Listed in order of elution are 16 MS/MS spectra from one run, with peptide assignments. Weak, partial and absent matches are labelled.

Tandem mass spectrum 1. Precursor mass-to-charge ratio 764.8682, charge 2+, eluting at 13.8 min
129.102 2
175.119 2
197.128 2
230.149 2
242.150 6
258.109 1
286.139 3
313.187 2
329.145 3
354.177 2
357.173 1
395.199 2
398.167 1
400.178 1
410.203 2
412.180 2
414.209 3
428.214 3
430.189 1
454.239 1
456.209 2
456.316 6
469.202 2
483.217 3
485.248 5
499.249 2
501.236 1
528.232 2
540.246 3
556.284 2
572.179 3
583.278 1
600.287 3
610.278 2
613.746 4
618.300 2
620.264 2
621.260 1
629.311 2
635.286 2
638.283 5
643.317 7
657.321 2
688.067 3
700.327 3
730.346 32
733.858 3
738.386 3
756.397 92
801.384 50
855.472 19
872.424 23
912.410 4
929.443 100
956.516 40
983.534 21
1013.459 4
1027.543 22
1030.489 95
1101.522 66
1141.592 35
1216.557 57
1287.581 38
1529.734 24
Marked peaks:
m/z 175.12: y1
m/z 414.21: y4
m/z 485.25: y5
m/z 556.28: y6
m/z 643.32: y7
m/z 730.35: y8
m/z 801.38: y9
m/z 872.42: y10
m/z 929.44: y11
m/z 1030.49: y12
m/z 1101.52: y13
m/z 1216.56: y14
m/z 1287.58: y15
m/z 242.15: b3
m/z 313.19: b4
m/z 428.21: b5
m/z 499.25: b6
m/z 657.32: b8
m/z 912.41: y11-NH3
m/z 1013.46: y12-NH3
m/z 410.20: b5-H2O
m/z 258.11: internal ADA
m/z 286.14: internal VAD
Candidates, best first:
- AAVADATGAASSAAAD(-h2o)AR [good]

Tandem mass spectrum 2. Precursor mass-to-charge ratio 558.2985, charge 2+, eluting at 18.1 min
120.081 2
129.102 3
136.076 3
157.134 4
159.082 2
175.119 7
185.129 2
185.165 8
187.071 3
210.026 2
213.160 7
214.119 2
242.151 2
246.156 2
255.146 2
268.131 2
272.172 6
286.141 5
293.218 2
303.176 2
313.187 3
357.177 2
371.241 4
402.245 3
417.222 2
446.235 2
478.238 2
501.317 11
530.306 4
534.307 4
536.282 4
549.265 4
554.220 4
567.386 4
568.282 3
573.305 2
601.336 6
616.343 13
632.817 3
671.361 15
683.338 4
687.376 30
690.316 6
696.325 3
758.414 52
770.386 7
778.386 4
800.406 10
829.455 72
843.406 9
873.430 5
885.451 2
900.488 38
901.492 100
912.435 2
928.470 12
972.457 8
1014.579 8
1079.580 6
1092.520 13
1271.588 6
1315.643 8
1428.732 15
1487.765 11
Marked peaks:
m/z 175.12: y1
m/z 246.16: y2
m/z 446.24: y4
m/z 687.38: y6
m/z 758.41: y7
m/z 829.46: y8
m/z 187.07: b2
m/z 286.14: b3
m/z 357.18: b4
m/z 268.13: b3-H2O
m/z 242.15: internal AVA
m/z 313.19: internal AQL
Candidates, best first:
- DAVAAQLAEAR with an M+1 precursor [firm]

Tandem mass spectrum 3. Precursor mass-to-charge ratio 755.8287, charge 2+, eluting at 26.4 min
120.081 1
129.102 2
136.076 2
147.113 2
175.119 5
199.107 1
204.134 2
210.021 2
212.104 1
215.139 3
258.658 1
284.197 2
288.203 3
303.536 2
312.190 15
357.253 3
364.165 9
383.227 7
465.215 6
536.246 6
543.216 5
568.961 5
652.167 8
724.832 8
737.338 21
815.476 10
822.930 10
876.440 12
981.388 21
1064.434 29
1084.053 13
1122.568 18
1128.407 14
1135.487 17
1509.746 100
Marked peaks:
m/z 147.11: y1
m/z 204.13: y2
m/z 364.17: y3
m/z 465.22: y4
m/z 536.25: y5
m/z 981.39: y9
m/z 199.11: b2
m/z 312.19: b3
m/z 383.23: b4
m/z 129.10: y1-H2O
m/z 1064.43: y10-CH4SO
m/z 284.20: a3
Candidates, best first:
- (fo)-GILAM(ox)DESNATC(cam)GK [good]

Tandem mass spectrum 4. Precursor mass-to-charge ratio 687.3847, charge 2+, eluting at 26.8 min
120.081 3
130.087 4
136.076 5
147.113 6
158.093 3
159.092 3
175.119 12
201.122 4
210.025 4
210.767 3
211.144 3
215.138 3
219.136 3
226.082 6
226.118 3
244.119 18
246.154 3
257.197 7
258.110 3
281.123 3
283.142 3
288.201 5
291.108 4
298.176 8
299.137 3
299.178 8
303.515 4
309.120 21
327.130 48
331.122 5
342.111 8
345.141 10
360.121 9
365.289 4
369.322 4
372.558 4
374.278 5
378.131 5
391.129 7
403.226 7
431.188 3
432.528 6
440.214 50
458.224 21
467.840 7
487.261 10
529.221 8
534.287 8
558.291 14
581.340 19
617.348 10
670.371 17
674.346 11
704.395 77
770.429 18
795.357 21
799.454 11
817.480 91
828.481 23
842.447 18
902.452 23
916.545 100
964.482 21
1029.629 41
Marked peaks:
m/z 147.11: y1
m/z 374.28: y3
m/z 704.40: y7
m/z 817.48: y8
m/z 916.55: y9
m/z 1029.63: y10
m/z 345.14: b3
m/z 458.22: b4
m/z 670.37: b6
m/z 130.09: y1-NH3
m/z 226.08: b2-H2O
m/z 327.13: b3-H2O
m/z 440.21: b4-H2O
m/z 201.12: internal IS
m/z 215.14: internal TL
m/z 331.12: internal SGAD
Candidates, best first:
- (fo)-NTTLVISGADKVK [good]

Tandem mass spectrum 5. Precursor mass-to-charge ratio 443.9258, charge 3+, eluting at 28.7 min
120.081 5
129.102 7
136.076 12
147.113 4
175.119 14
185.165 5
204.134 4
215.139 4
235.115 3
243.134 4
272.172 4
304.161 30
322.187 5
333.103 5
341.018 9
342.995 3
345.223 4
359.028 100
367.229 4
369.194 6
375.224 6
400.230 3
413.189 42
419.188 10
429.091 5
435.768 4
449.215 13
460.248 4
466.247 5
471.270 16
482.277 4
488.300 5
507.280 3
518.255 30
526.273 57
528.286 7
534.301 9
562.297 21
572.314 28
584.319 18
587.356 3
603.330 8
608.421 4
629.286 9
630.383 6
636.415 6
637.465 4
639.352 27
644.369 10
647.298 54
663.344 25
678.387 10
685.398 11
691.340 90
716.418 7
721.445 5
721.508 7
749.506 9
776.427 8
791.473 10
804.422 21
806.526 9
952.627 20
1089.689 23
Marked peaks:
m/z 147.11: y1
m/z 204.13: y2
m/z 952.63: y9
m/z 1089.69: y10
m/z 507.28: b9++
m/z 129.10: y1-H2O
Candidates, best first:
- (fo)-DPHGIRPLVLGK [speculative]

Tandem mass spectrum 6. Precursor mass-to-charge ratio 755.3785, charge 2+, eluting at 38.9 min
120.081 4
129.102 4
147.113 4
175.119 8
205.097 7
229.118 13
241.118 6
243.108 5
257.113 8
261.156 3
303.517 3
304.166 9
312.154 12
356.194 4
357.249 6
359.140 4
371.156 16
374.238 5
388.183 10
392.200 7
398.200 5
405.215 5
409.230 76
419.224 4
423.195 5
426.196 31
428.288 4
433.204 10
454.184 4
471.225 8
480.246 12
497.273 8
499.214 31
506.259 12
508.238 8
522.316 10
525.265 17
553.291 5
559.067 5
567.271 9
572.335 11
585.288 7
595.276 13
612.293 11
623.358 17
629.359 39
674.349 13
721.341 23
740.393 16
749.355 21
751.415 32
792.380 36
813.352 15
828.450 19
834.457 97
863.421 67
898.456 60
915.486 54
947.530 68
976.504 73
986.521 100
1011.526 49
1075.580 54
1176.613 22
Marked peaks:
m/z 175.12: y1
m/z 409.23: y3
m/z 522.32: y4
m/z 623.36: y5
m/z 751.42: y6
m/z 898.46: y7
m/z 257.11: b2
m/z 371.16: b3
m/z 499.21: b4
m/z 612.29: b5
m/z 392.20: y3-NH3
m/z 834.46: y7-CH4SO
m/z 497.27: y8-H2O++
m/z 595.28: b5-NH3
m/z 229.12: a2
m/z 356.19: internal INQ
Candidates, best first:
- (fo)-DINQIM(ox)QTLPHR [tentative]

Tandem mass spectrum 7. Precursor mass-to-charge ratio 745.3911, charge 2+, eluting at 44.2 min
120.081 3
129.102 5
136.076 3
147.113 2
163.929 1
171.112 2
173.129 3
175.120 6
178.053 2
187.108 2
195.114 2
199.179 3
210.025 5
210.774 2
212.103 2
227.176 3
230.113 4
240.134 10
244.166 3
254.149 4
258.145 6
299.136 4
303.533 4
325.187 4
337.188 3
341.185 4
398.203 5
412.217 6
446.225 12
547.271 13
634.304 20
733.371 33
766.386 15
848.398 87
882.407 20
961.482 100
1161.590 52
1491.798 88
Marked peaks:
m/z 147.11: y1
m/z 446.23: y4
m/z 547.27: y5
m/z 634.30: y6
m/z 733.37: y7
m/z 848.40: y8
m/z 961.48: y9
m/z 1161.59: y11
m/z 187.11: b2
m/z 258.15: b3
m/z 129.10: y1-H2O
m/z 240.13: b3-H2O
m/z 398.20: b5-H2O
m/z 199.18: internal LL-CO
m/z 212.10: internal SAA-H2O
m/z 227.18: internal LL
m/z 230.11: internal SAA
Candidates, best first:
- VSAASLLDVSTTTD(-h2o)K [tentative]
- VSAASLLDVSTT(-h2o)TDK [speculative]
- VSAASLLDVSTTT(-h2o)DK [speculative]

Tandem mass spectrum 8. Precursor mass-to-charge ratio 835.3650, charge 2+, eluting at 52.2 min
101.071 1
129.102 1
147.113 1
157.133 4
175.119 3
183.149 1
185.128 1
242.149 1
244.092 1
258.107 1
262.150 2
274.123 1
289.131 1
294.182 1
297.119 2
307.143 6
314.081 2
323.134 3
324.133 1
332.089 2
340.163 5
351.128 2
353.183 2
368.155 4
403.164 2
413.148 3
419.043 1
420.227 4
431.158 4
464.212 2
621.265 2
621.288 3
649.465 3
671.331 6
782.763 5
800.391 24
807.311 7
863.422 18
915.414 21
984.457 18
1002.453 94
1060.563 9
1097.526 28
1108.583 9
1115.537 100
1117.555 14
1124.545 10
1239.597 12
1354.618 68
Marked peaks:
m/z 147.11: y1
m/z 307.14: y2
m/z 420.23: y3
m/z 863.42: y8
m/z 1124.55: y10
m/z 332.09: b3
m/z 431.16: b4
m/z 807.31: b7
m/z 129.10: y1-H2O
m/z 289.13: y2-H2O
m/z 314.08: b3-H2O
m/z 413.15: b4-H2O
m/z 403.16: a4
Candidates, best first:
- C(pyrocam)STVDNFGTDGIIC(cam)K [tentative]

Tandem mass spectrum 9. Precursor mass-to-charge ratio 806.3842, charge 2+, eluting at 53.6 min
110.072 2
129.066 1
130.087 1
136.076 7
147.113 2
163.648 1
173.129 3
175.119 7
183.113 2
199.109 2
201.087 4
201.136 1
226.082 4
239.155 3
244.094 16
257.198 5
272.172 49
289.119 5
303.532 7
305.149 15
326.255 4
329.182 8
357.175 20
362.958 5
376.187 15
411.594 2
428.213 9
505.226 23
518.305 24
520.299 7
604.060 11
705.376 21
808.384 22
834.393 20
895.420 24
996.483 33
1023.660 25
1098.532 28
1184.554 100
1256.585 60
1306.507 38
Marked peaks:
m/z 175.12: y1
m/z 518.31: y4
m/z 996.48: y8
m/z 1184.55: y10
m/z 244.09: b2
m/z 357.18: b3
m/z 428.21: b4
m/z 226.08: b2-H2O
m/z 329.18: a3
m/z 136.08: Y immonium
Candidates, best first:
- (fo)-SQLASTYEGEPFVR [tentative]

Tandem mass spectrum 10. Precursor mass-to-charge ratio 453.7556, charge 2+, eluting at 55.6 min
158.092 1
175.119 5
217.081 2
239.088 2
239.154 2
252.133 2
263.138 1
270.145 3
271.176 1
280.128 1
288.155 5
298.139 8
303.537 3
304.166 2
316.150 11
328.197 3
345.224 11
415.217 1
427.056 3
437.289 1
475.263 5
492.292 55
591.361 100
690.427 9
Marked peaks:
m/z 175.12: y1
m/z 345.22: y3
m/z 492.29: y4
m/z 591.36: y5
m/z 690.43: y6
m/z 217.08: b2
m/z 316.15: b3
m/z 415.22: b4
m/z 158.09: y1-NH3
m/z 271.18: y2-NH3
m/z 328.20: y3-NH3
m/z 475.26: y4-NH3
m/z 298.14: b3-H2O
m/z 288.16: a3
m/z 304.17: internal VFG
Candidates, best first:
- (fo)-STVVFGLR [good]

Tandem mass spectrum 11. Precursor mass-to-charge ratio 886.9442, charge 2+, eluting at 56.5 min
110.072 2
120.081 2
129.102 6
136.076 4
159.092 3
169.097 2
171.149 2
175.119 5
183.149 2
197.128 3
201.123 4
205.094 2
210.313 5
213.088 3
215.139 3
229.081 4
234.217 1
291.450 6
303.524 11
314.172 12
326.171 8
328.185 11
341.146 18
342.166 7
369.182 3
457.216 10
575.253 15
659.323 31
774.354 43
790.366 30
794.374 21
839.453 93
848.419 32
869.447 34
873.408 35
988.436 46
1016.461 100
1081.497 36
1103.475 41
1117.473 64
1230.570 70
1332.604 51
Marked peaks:
m/z 175.12: y1
m/z 659.32: y9
m/z 774.35: y10
m/z 873.41: y11
m/z 988.44: y12
m/z 1117.47: y13
m/z 1230.57: y14
m/z 328.19: b3
m/z 457.22: y6-NH3
Candidates, best first:
- VDILTLEDVDAGGGAGGGR with an M+1 precursor [good]

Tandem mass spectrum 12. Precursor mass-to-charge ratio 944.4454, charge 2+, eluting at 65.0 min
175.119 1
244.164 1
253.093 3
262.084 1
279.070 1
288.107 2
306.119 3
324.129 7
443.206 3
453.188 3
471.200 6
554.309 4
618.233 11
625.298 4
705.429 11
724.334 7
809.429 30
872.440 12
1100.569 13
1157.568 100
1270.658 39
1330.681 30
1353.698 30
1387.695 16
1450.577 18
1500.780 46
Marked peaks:
m/z 175.12: y1
m/z 809.43: y6
m/z 1157.57: y9
m/z 1270.66: y10
m/z 253.09: b2
m/z 324.13: b3
m/z 471.20: b4
m/z 618.23: b5
m/z 1353.70: y11-CH4SO
m/z 306.12: b3-H2O
m/z 453.19: b4-H2O
m/z 443.21: a4
Candidates, best first:
- (fo)-HSAFM(ox)IGYQPQFYVR [good]

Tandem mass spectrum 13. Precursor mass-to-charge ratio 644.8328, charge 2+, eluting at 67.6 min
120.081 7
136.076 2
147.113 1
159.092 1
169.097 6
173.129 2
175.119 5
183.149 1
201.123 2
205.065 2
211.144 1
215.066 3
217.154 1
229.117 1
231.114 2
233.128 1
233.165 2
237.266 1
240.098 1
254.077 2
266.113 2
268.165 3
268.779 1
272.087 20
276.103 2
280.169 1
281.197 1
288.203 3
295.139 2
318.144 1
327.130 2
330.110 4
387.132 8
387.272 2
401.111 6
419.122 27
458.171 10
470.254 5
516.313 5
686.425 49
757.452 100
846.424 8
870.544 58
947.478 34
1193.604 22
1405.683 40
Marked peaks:
m/z 175.12: y1
m/z 288.20: y2
m/z 387.27: y3
m/z 516.31: y4
m/z 686.43: y6
m/z 757.45: y7
m/z 870.54: y8
m/z 215.07: b2
m/z 272.09: b3
m/z 419.12: b4
m/z 254.08: b3-H2O
m/z 401.11: b4-H2O
m/z 201.12: internal EV-CO
m/z 205.07: internal GM(ox)
m/z 229.12: internal EV
m/z 276.10: internal AGM(ox)
Candidates, best first:
- (fo)-DAGM(ox)IAGLEVLR [good]

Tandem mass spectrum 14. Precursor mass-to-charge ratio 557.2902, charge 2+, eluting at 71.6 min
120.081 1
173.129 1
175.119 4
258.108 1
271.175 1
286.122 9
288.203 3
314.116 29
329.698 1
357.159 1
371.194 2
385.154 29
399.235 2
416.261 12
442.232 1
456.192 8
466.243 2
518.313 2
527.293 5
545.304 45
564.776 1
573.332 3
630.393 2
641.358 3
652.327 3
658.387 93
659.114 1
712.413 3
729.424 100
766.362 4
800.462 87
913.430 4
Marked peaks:
m/z 175.12: y1
m/z 288.20: y2
m/z 416.26: y3
m/z 545.30: y4
m/z 658.39: y5
m/z 329.70: y5++
m/z 729.42: y6
m/z 800.46: y7
m/z 314.12: b3
m/z 385.15: b4
m/z 456.19: b5
m/z 271.18: y2-NH3
m/z 399.24: y3-NH3
m/z 527.29: y4-H2O
m/z 641.36: y5-NH3
m/z 286.12: a3
m/z 357.16: a4
m/z 258.11: internal EQ
m/z 371.19: internal LEQ
m/z 442.23: internal ALEQ
Candidates, best first:
- C(pyrocam)AVAALEQLR [fair]

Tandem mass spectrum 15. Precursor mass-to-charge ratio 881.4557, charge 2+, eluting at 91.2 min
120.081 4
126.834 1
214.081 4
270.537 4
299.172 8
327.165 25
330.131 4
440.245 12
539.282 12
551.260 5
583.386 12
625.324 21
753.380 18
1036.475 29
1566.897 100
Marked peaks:
m/z 753.38: y6
m/z 214.08: b2
m/z 327.17: b3
m/z 440.25: b4
m/z 625.32: b6
m/z 299.17: a3
Candidates, best first:
- (fo)-NAIINAAELASYDQIK [tentative]

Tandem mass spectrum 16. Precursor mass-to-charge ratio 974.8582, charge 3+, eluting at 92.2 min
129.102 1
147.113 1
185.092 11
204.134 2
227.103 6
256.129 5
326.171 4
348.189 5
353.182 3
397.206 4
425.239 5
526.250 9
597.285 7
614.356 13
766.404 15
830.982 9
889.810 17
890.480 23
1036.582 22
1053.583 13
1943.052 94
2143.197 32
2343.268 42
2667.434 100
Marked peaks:
m/z 147.11: y1
m/z 204.13: y2
m/z 348.19: y4
m/z 766.40: y8
m/z 1943.05: y19
m/z 2667.43: y26
m/z 185.09: b2
m/z 256.13: b3
m/z 353.18: b4
m/z 129.10: y1-H2O
m/z 227.10: internal PE
m/z 326.17: internal PEV
m/z 397.21: internal APEV
m/z 526.25: internal PEVAE
m/z 597.29: internal PEVAEA
Candidates, best first:
- (ac)-AAAPEVAEAKPADDRLPVTVITGFLGSGK [tentative]

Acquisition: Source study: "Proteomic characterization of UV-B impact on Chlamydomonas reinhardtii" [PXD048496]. Organism of origin: Chlamydomonas reinhardtii. The study examines how UV-B exposure changes the proteome of the green alga Chlamydomonas reinhardtii, with attention to photoprotection and light-harvesting complex proteins. Cells were exposed to UV-B or kept under a UV-B-blocking filter, both under dim white light, for 16 h, in three biological replicates each. Recorded for this sample: material: cells, membrane-enriched pellet; treatment: control (UV-B blocked); time: 16 h; medium: High Salt Medium. The proteins were cleaved with trypsin. Instrument for these spectra: Q Exactive HF.